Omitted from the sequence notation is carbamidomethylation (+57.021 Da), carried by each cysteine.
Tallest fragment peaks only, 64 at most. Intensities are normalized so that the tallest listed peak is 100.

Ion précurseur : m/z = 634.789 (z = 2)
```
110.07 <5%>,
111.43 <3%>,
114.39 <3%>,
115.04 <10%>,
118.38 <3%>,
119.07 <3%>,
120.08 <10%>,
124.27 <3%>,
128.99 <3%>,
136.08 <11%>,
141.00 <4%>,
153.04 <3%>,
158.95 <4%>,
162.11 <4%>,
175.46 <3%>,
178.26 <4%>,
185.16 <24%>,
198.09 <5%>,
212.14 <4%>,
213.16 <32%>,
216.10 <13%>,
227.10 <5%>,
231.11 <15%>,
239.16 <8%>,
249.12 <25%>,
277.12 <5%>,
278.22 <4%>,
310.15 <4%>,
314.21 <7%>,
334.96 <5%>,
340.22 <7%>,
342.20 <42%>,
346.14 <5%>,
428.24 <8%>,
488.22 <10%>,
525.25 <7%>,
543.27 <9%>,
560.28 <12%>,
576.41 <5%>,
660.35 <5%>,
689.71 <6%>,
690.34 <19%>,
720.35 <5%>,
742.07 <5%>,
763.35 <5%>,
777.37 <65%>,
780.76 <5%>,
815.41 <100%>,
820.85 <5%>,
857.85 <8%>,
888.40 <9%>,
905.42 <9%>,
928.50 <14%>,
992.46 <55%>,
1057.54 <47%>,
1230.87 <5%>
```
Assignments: y4+ 428.24, y5+ +D 543.27, y6+ +F 690.34, y7+ +S 777.37, y8+ +Q 905.42, y9+ +S 992.46, b2+ +EF 277.12, y5-H2O+ 525.25, y8-NH3+ 888.40, y9-NH3++ 488.22, b3-H2O+ 346.14, a2+ 249.12, imm F 120.08
Peptide candidates:
* EFSQSFDAAMK[+8.0142] | 99%
Molecular formula: C49[13C]6H81N11[15N]2O19S
Intensity explained: 34%
Backbone bonds with an ion: 6 of 10
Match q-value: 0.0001
Protein's organism: Homo sapiens
Neutral mass: 1267.563 Da
Order taken from the database: E1-F2, A8-K11

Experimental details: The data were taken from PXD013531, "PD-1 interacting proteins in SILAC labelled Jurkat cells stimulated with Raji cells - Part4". Origin (species): Homo sapiens. Sample details: strain: Jurkat T cells with heavy-labelled Raji B cells; material: PD-1-OST affinity-purified complexes from cell lysate; extract: Strep-Tactin affinity purification. Protein cleavage by trypsin. These spectra were measured on Orbitrap Fusion Lumos. Where isotope peaks gave a fragment's charge, it was converted to its singly charged m/z.